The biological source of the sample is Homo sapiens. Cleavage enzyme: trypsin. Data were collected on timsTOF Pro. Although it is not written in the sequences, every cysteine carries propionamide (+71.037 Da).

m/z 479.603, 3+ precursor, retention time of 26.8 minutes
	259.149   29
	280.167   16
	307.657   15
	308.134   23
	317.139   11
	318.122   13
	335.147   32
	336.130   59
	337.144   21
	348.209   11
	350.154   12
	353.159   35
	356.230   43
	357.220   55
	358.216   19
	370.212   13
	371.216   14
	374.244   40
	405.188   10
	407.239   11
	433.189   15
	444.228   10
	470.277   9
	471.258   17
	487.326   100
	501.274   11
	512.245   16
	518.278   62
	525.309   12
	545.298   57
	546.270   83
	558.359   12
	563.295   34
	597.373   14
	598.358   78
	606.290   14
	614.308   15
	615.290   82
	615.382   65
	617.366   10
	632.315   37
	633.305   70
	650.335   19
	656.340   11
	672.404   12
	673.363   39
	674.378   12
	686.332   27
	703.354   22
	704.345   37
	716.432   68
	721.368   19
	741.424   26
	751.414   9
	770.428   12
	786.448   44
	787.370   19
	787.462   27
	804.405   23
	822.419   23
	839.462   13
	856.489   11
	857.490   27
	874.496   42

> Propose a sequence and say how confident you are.
QSHPLSATQIQVK
Posterior probability: 99%

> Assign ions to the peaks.
- b3-H2O, 335.15
- b3-NH3, 336.13
- b3, 353.16
- y3-H2O, 356.23
- y3-NH3, 357.22
- internal-QIQ, 370.21
- y3, 374.24
- b4-NH3, 433.19
- internal-TQIQ, 471.26
- y4, 487.33
- b5-NH3, 546.27
- b5, 563.30
- y5-NH3, 598.36
- y5, 615.38
- b6-H2O, 632.32
- b6-NH3, 633.31
- b6, 650.34
- b7-H2O, 703.35
- b7-NH3, 704.35
- y6, 716.43
- b7, 721.37
- y7-NH3, 770.43
- y7, 787.46
- b8-H2O, 804.41
- b8, 822.42
- y8-H2O, 856.49
- y8-NH3, 857.49
- y8, 874.50

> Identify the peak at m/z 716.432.
The ion y6 gives the peak at m/z 716.432; it corresponds to the last 6 residues (TQIQVK), charge 1+.

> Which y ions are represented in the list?
y3, y4, y5, y6, y7 and y8.

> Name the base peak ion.
At m/z 487.326 the ion is y4, which denotes the last 4 residues (IQVK), charge 1+.

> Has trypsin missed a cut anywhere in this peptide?
No, none.